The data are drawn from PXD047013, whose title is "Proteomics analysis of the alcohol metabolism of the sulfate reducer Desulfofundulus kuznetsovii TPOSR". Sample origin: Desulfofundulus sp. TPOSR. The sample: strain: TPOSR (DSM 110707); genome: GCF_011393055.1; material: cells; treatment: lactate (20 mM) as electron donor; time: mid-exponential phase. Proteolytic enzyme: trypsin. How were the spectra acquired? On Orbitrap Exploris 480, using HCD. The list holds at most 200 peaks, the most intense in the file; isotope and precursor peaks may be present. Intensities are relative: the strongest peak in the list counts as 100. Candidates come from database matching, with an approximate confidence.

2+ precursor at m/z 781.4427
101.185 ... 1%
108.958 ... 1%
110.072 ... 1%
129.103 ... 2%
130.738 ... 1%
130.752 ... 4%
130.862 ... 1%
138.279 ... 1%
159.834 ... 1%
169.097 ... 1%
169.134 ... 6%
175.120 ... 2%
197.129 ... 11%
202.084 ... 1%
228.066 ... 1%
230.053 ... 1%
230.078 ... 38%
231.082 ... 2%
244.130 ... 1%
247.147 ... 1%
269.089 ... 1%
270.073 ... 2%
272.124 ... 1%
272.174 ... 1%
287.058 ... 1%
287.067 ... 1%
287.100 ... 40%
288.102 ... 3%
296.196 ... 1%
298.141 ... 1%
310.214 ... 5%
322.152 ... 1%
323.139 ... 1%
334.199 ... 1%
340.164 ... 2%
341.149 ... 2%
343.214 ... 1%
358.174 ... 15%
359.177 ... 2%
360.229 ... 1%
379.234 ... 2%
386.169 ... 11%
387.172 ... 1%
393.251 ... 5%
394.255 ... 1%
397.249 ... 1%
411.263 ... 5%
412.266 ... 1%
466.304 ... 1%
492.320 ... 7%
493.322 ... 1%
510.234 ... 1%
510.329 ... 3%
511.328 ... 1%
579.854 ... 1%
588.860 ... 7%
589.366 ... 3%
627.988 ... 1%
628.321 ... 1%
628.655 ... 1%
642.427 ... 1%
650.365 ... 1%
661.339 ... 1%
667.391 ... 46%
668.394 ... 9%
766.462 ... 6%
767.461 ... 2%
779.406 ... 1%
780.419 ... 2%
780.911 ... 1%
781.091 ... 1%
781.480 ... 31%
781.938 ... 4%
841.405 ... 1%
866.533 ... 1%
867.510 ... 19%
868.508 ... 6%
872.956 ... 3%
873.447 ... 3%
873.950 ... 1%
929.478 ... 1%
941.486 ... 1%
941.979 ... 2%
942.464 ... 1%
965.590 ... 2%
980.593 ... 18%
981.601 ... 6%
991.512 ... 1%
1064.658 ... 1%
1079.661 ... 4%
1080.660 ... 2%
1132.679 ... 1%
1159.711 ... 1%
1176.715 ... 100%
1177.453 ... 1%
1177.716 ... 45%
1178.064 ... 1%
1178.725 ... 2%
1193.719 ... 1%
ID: NDGVPVITVPGGIAPR (near certain)
Mods: none | Formula: C69H116N20O21 | Monoisotopic mass: 1560.8624 Da | Precursor mass error: +5.4 ppm | Explained intensity: 80% | Measured neutral mass: 1560.871 Da | Residues the ladder does not order: N1-D2, P10-I13
What each peak is:
y1 175.120
y2 272.174
y3 343.214
y7 667.391
y8 766.462
y9 867.510
y10 980.593
y11 1079.661
y12 1176.715
y12++ 588.860
b2 230.078
b3 287.100
b4 386.169
y7-NH3 650.365
y12-H2O++ 579.854
b3-H2O 269.089
b3-NH3 270.073
a2 202.084
a4 358.174
internal-AP 169.097
internal-VP-CO 169.134
internal-VP 197.129
internal-DGV 272.124
internal-VPV 296.196
internal-PVI 310.214
internal-PVIT 411.263
internal-PVITV 510.329
b2 iso1 231.082
b3 iso1 288.102
a4 iso1 359.177
b4 iso1 387.172
internal-PVIT iso1 412.266
internal-PVITV iso1 511.328
y12++ iso1 589.366
y7 iso1 668.394
y8 iso1 767.461
y9 iso1 868.508
y10 iso1 981.601
y11 iso1 1080.660
y12 iso1 1177.716
y12 iso2 1178.725